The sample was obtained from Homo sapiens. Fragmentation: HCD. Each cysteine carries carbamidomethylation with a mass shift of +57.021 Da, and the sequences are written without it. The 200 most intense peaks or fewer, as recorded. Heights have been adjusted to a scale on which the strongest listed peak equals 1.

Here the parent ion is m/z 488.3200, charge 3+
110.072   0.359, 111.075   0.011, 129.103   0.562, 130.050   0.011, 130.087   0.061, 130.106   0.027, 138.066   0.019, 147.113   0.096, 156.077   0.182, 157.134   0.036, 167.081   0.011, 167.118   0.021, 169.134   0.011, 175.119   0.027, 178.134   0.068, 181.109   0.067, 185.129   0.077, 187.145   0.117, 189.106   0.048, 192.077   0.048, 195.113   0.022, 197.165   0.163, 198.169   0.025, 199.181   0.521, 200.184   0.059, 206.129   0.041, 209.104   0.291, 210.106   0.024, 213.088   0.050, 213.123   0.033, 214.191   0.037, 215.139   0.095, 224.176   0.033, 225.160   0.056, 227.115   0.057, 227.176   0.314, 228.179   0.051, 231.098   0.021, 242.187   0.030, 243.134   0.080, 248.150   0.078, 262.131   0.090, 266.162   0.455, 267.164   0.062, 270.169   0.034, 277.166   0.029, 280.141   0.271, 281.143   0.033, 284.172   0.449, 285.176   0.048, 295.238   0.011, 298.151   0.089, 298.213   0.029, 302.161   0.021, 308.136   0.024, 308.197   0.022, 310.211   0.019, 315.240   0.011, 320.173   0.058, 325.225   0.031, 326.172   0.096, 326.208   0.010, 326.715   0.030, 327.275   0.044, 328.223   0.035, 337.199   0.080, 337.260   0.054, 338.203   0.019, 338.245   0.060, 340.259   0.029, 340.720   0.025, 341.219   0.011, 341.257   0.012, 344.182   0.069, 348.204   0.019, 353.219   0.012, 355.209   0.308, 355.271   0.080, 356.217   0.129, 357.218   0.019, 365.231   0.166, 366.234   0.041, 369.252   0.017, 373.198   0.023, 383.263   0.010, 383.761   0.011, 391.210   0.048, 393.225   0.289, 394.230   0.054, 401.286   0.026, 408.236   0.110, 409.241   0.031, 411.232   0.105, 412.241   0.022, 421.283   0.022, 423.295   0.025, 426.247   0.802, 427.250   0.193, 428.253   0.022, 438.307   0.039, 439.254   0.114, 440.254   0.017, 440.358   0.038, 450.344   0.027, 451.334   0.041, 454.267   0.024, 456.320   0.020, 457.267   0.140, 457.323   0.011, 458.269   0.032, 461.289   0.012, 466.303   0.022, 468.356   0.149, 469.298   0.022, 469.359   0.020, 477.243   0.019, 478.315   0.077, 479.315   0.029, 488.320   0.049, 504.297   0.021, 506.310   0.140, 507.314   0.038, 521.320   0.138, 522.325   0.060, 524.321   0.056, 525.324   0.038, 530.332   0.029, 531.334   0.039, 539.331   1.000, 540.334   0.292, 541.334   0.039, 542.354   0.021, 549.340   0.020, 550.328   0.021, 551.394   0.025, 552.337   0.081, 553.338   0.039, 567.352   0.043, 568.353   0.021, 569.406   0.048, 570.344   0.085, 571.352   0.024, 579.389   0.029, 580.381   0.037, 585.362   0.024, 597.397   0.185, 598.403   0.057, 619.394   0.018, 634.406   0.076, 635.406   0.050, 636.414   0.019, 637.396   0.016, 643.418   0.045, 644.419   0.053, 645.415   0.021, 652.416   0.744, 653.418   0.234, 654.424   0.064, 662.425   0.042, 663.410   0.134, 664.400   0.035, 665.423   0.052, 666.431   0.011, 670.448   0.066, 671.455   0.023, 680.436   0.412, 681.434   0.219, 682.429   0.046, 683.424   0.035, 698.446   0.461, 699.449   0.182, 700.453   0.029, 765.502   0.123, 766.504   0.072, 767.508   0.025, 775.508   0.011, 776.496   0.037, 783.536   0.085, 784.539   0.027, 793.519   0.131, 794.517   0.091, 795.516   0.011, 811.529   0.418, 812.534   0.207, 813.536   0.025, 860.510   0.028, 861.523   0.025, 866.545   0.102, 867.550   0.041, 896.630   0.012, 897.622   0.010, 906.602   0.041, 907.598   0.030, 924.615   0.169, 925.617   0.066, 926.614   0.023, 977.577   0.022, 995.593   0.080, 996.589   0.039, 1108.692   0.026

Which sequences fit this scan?
1. KILLETLLLAAHK: firm, 99%

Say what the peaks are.
110.072 (immonium H), 111.075 (immonium H isotope), 129.103 (y1-H2O), 130.087 (y1-NH3), 130.106 (y1-H2O isotope), 147.113 (y1), 157.134 (int. LA-CO), 169.134 (b3-H2O++), 181.109 (int. AH-CO), 185.129 (int. LA), 187.145 (int. TL-CO), 199.181 (int. IL-CO), 200.184 (int. IL-CO isotope), 209.104 (int. AH), 210.106 (int. AH isotope), 213.088 (int. ET-H2O), 214.191 (a2), 215.139 (int. TL), 224.176 (b2-H2O), 225.160 (b2-NH3), 227.176 (int. IL), 228.179 (int. IL isotope), 231.098 (int. ET), 242.187 (b2), 243.134 (int. LE), 266.162 (y2-H2O), 267.164 (y2-H2O isotope), 270.169 (y5++), 280.141 (int. AAH), 281.143 (int. AAH isotope), 284.172 (y2), 285.176 (y2 isotope), 298.213 (int. LLA), 310.211 (int. TLL-H2O), 326.172 (int. LET-H2O), 326.715 (y6++), 327.275 (a3), 328.223 (int. TLL), 337.199 (y3-H2O), 337.260 (b3-H2O), 338.203 (y3-H2O isotope), 338.245 (b3-NH3), 340.259 (int. ILL), 340.720 (b6-H2O++), 341.219 (b6-H2O++ isotope), 344.182 (int. LET), 355.209 (y3), 355.271 (b3), 356.217 (int. LLE), 357.218 (int. LLE isotope), 369.252 (int. LLAA), 393.225 (int. LAAH), 394.230 (int. LAAH isotope), 408.236 (y4-H2O), 409.241 (y4-H2O isotope), 426.247 (y4), 427.250 (y4 isotope), 428.253 (y4 2nd isotope), 440.358 (a4), 450.344 (b4-H2O), 451.334 (b4-NH3), 457.267 (int. LLET), 458.269 (int. LLET isotope), 468.356 (b4), 469.359 (b4 isotope), 488.320 (prec+++), 539.331 (y5), 540.334 (y5 isotope), 541.334 (y5 2nd isotope), 569.406 (a5), 579.389 (b5-H2O), 597.397 (b5), 598.403 (b5 isotope), 652.416 (y6), 653.418 (y6 isotope), 654.424 (y6 2nd isotope), 670.448 (a6), 671.455 (a6 isotope), 680.436 (b6-H2O), 681.434 (b6-H2O isotope), 698.446 (b6), 699.449 (b6 isotope), 700.453 (b6 2nd isotope), 765.502 (y7), 766.504 (y7 isotope), 767.508 (y7 2nd isotope), 783.536 (a7), 784.539 (a7 isotope), 793.519 (b7-H2O), 794.517 (b7-H2O isotope), 795.516 (b7-H2O 2nd isotope), 811.529 (b7), 812.534 (b7 isotope), 813.536 (b7 2nd isotope), 866.545 (y8), 867.550 (y8 isotope), 906.602 (b8-H2O), 907.598 (b8-H2O isotope), 924.615 (b8), 925.617 (b8 isotope), 926.614 (b8 2nd isotope), 977.577 (y9-H2O), 995.593 (y9), 996.589 (y9 isotope)